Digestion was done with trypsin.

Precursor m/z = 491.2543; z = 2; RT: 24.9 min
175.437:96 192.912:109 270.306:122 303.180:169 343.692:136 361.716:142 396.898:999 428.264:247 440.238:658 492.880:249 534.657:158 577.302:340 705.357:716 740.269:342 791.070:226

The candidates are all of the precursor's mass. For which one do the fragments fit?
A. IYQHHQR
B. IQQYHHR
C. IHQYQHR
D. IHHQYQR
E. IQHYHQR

A

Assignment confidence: 98%
Fragment matches:
- y5, 705.357
- y3, 440.238
- y4, 577.302
- y2, 303.180